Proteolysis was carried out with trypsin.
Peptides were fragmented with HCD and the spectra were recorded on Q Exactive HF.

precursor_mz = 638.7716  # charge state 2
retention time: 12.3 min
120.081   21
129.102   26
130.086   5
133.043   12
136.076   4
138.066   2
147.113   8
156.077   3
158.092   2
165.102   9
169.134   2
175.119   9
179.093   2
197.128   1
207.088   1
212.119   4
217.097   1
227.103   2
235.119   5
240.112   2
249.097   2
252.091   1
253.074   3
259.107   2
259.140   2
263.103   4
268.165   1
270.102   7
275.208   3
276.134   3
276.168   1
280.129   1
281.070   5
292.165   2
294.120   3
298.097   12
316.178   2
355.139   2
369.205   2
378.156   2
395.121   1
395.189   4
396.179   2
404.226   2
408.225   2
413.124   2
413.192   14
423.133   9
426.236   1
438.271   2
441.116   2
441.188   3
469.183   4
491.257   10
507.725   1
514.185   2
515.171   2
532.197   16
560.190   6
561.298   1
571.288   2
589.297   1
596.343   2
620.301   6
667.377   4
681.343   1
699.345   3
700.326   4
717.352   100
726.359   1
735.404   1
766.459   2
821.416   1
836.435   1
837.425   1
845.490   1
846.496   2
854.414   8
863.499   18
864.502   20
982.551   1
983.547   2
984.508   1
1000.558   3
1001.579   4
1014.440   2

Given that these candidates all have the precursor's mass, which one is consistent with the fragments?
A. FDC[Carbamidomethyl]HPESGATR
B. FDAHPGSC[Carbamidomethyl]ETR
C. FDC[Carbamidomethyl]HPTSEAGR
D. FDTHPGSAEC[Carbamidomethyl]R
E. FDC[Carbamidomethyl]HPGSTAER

A, peptide FDC[Carbamidomethyl]HPESGATR. b and y ions with a match: 12 for A, 5 for B, 9 for C, 4 for D and 9 for E.

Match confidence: 99%
Fragment annotation: 120.081 immonium F | 133.043 immonium C(cam) | 158.092 y1-NH3 | 175.119 y1 | 227.103 internal-PE | 235.119 internal-HP | 259.140 y2-NH3 | 263.103 b2 | 270.102 internal-C[Carbamidomethyl]H-CO | 276.168 y2 | 298.097 internal-C[Carbamidomethyl]H | 404.226 y4 | 413.124 internal-DC[Carbamidomethyl]H | 423.133 b3 | 491.257 y5 | 507.725 y9++ | 532.197 a4 | 560.190 b4 | 620.301 y6 | 699.345 y7-H2O | 700.326 y7-NH3 | 717.352 y7 | 854.414 y8 | 1014.440 y9
Looks chimeric with: FQHPVAGTYKK (2+, m/z 638.35): 147.113 y1 | 275.208 y2 | 276.134 b2 | 413.192 b3 | 438.271 y3 | 596.343 y5 | 667.377 y6 | 863.499 y8 | 1000.558 y9